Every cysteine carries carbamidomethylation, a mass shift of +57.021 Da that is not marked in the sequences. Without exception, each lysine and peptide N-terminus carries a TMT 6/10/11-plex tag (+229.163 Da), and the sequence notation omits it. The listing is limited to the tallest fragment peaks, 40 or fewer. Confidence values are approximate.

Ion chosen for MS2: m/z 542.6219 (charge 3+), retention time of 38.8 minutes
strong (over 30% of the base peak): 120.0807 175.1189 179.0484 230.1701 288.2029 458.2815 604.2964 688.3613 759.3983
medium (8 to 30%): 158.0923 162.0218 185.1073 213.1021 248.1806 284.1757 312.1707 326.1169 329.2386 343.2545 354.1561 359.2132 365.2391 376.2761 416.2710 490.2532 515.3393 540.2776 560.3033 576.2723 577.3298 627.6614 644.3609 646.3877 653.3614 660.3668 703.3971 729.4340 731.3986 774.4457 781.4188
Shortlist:
1) EMNIQQLTTYR, 99%
Chemical formula: C67[13C]4H117N18[15N]O22S; Theoretical neutral mass: 1624.8446 Da; Mass error: -0.4 ppm; Intensity explained: 25%; Bond coverage: 7 of 10; Protein match: Calretinin (Calb2, P47728); Protein positions: 234-244; Order taken from the database: I4-Q5, T8-Y10
Ion assignments: 175.1189 y1; 540.2776 y4; 653.3614 y5; 781.4188 y6; 359.2132 b1; 490.2532 b2; 604.2964 b3; 158.0923 y1-17; 230.1701 tag ion

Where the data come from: The sample was prepared from Rattus norvegicus. Proteolysis: trypsin. Setup: Orbitrap Fusion, HCD.